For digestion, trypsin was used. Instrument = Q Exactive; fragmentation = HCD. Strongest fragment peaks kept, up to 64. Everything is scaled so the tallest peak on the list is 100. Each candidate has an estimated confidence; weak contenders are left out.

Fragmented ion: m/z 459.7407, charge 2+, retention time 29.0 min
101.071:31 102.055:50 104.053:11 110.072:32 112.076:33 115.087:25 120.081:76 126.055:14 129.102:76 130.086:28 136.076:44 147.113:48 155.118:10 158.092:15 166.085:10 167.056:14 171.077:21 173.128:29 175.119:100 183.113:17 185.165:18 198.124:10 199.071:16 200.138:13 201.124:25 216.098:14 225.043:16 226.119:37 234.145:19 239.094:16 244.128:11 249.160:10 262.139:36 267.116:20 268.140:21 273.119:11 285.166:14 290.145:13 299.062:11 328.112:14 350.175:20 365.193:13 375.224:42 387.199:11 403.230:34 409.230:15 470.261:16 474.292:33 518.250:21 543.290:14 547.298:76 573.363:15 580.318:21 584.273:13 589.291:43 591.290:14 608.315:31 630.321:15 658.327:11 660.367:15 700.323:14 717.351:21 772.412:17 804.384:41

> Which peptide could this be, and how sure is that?
ESEVVLDK
Confidence: probable
Alternative assignments: none

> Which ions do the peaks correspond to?
a1	102.06
y1-H2O	129.10
y1-NH3	130.09
y1	147.11
b2-H2O	199.07
y2-H2O	244.13
y2	262.14
b3-H2O	328.11
y3	375.22
y4	474.29
y5	573.36
y7-NH3	772.41

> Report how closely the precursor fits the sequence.
Calc. m/z 459.7426, error -4.1 ppm.

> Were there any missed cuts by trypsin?
Missed sites: 0.